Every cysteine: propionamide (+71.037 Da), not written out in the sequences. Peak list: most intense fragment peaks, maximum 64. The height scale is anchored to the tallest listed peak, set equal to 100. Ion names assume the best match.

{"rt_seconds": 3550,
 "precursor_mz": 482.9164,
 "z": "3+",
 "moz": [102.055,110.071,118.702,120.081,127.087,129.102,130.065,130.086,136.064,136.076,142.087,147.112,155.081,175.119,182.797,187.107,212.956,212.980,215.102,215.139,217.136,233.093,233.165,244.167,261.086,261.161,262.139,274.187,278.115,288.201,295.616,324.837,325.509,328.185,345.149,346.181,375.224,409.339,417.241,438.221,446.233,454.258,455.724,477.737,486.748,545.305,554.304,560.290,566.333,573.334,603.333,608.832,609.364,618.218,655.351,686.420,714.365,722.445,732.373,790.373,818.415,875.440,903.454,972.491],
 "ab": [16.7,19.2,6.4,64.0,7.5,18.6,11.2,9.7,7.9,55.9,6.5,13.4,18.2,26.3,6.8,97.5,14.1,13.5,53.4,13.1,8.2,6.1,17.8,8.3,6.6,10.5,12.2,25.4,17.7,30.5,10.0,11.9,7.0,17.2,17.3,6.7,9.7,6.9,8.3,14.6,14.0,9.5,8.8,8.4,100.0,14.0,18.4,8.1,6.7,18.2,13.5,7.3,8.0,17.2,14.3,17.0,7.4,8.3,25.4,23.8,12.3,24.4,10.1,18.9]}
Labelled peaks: imm. H (110.071), imm. F (120.081), PG-CO internal (127.087), imm. Y (136.076), PG internal (155.081), y1 (175.119), a2 (187.107), b2 (215.102), LF-CO internal (233.165), LF internal (261.161), b3 (328.185), y3 (417.241), y7++ (438.221), y8-H2O++ (477.737), y8++ (486.748), y4 (554.304), y9++ (560.290), y5 (655.351), y6 (818.415), y7 (875.440), y8 (972.491)
ID: DVLFPGYTHLQ[Deamidated]R (prob. 0.98)
Mods: deamidation on Q11; Chemical formula: C67H99N17O19; Backbone bonds with an ion: 9 of 11; Taxon: Bos taurus; Order taken from the database: D1-V2, L10-Q11

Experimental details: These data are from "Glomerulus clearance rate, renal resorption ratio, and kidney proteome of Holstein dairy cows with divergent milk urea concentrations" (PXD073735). Sampled organism(s): Bos taurus. The sample: strain: German Holstein; material: kidney cortex and medulla; medium: total mixed ration, 15% crude protein. Proteins were proteolysed with trypsin. Data were collected on Q Exactive HF.